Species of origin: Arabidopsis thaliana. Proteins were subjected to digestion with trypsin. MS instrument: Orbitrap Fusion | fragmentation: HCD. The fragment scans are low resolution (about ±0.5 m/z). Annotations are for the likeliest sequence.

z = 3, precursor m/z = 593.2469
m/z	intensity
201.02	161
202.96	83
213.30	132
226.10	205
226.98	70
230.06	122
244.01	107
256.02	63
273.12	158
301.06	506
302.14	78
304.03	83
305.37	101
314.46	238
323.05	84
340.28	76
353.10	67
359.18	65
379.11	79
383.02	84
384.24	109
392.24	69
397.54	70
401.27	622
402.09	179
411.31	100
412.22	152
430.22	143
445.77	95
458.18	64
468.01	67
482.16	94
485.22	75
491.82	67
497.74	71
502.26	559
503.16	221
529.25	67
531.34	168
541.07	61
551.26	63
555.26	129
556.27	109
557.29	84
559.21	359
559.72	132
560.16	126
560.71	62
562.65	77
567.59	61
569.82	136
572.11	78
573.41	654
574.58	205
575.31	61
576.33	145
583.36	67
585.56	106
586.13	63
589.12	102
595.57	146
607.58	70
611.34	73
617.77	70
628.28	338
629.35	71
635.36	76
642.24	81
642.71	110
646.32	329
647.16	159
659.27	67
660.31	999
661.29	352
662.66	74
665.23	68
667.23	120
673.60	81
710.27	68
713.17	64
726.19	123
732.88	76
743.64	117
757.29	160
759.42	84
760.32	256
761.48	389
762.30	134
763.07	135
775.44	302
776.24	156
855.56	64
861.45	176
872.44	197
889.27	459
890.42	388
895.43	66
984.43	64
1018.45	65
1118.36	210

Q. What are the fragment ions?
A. 304.03 (y(2)) | 401.27 (y(3)) | 502.26 (y(4)) | 573.41 (y(5)) | 660.31 (y(6)) | 775.44 (y(7)) | 1018.45 (y(9)) | 301.06 (b(2)) | 430.22 (b(3)) | 559.21 (b(4)) | 646.32 (b(5)) | 760.32 (b(6)) | 1118.36 (b(9)) | 559.72 (b(9)^2) | 384.24 (y(3)-NH3) | 485.22 (y(4)-NH3) | 555.26 (y(5)-H2O) | 642.24 (y(6)-H2O) | 412.22 (b(3)-H2O) | 628.28 (b(5)-H2O) | 273.12 (a(2)) | 889.27 (b(7) or y(8)) | 503.16 (y(4) 13C) | 574.58 (y(5) 13C) | 629.35 (b(5)-H2O 13C) | 647.16 (b(5) 13C) | 661.29 (y(6) 13C) | 776.24 (y(7) 13C)

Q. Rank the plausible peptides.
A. HYEESNENDSATPER
Confidence: 99%

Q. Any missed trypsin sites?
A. Missed cleavages: none.

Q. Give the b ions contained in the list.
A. b2, b3, b4, b5, b6 and b9.

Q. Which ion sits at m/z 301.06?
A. The peak at m/z 301.06 belongs to b(2), i.e. the first 2 residues (HY), charge 1+.